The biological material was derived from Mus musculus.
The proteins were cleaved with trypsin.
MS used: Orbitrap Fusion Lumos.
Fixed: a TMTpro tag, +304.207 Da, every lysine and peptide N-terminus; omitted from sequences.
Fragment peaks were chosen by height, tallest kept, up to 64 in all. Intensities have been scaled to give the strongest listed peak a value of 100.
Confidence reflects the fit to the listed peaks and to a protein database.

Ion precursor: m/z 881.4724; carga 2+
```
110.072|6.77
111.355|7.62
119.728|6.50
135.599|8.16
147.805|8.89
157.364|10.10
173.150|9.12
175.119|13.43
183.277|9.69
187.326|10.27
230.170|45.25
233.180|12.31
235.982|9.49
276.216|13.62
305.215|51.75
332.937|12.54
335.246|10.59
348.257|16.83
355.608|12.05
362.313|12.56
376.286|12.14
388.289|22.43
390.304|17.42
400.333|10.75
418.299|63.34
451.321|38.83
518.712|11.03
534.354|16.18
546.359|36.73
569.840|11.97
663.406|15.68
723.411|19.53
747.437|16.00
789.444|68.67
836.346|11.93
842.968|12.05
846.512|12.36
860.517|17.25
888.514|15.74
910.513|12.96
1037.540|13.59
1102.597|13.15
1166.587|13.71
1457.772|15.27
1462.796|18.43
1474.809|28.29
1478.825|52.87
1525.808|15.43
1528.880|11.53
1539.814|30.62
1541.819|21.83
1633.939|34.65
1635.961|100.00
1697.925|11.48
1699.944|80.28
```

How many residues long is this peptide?
A total of 9 residues.

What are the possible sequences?
LQQDVM[Oxidation]EM[Oxidation]K
Estimated confidence: 0.99
Runners-up: none

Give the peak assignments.
m/z 789.44: b(4)
m/z 418.30: b(1)
m/z 305.22: whole tag
m/z 451.32: y(1)
m/z 546.36: b(2)
m/z 390.30: a(1)
m/z 860.52: a(5)
m/z 534.35: y(2)-CH4SO
m/z 888.51: b(5)